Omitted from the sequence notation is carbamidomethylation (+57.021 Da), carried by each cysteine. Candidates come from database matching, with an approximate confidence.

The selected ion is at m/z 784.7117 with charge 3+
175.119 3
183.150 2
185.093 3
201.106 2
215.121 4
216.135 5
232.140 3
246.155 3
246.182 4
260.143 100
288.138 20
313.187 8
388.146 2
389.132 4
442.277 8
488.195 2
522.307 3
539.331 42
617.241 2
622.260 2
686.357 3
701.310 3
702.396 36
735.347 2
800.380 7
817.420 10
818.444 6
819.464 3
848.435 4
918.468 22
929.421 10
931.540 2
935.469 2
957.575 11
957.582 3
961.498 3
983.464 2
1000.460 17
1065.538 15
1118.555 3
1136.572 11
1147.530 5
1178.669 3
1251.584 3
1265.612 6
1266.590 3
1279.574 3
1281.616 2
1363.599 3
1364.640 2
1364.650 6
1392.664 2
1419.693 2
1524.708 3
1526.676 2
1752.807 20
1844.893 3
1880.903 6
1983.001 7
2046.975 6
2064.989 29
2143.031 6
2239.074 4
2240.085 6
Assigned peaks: 175.119 = y_1, 232.140 = y_2, 442.277 = y_4, 539.331 = y_5, 702.396 = y_6, 817.420 = y_7, 918.468 = y_8, 1065.538 = y_9, 1136.572 = y_10, 1265.612 = y_11, 1524.708 = y_13, 1752.807 = y_15, 1880.903 = y_16, 2064.989 = y_18, 288.138 = b_2, 522.307 = y_5-NH3, 1118.555 = y_10-H2O, 2046.975 = y_18-H2O, 260.143 = a_2, 185.093 = PS internal, 216.135 = SK internal, 313.187 = PSK internal, 389.132 = PMC internal, 617.241 = PMCVE internal, 701.310 = PSKPMC internal
Interpretation: (carb)-MIPSKPMCVEAFTDYPPLGR
Probability: 90%
Modified residues: carbamylation on the N-terminus | Elemental formula: C104H162N26O30S3 | Explained intensity: 70% | Cleavages seen: 14 of 19 | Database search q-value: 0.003 | Residues whose order the peaks leave open: M1-I2, P3-S4, P6-M7, C8-V9, P17-L18

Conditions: Sample from Verticillium dahliae JR2. The sample: strain: JR2; material: mycelium; medium: simulated xylem medium; time: 2 days; extract: GFP pull-down eluate. Digested with trypsin. Data acquired on Q Exactive HF. Fragment m/z values are singly charged equivalents where a charge could be assigned, and as recorded otherwise.